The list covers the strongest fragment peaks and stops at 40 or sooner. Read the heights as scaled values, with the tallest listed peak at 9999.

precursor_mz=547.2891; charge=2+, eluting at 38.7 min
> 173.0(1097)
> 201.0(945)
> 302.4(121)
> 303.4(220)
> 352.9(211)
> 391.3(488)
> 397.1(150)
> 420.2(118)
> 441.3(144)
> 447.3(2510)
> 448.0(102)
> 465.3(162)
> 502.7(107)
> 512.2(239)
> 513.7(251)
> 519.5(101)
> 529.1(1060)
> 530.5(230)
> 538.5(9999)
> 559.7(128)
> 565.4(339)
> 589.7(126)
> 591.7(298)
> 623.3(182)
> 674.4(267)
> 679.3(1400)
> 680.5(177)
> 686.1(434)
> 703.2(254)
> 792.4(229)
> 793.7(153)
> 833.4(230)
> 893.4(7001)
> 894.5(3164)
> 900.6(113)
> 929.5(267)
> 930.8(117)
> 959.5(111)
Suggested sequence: TVTINC[Propionamide]PFK
Confidence: highly likely
Modified residues: propionamide on C6; Calculated mass: 1092.5638 Da; Intensity explained: 89%; Bonds covered: 5 of 8; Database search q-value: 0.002; Protein: Polymeric immunoglobulin receptor (PIGR, P01833); Taxon: Homo sapiens; Precursor neutral mass: 1092.564 Da
Interpreted peaks:
391.3	y(3)
565.4	y(4)
679.3	y(5)
792.4	y(6)
893.4	y(7)
447.3	y(7)++
201.0	b(2)
529.1	b(5)
703.2	b(6)
512.2	b(5)-NH3
686.1	b(6)-NH3
929.5	b(8)-H2O
173.0	a(2)
538.5	parent-H2O++
680.5	y(5) iso1
894.5	y(7) iso1

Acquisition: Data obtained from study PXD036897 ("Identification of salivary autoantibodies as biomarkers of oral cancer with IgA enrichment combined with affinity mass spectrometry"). Origin (species): Homo sapiens. Experimental condition: run type: fraction series; strain: OECM-1 and SCC4 cell lysate (mixed); material: antigens immunoprecipitated with salivary IgA; treatment: pull-down with pooled salivary IgA (peptide M beads); extract: SDS-PAGE in-gel tryptic digest; fraction: gel slice 04. The protease here was trypsin. Precursors were fragmented using CID; instrument: LTQ Orbitrap XL. Fragment m/z values are accurate only to about 0.5.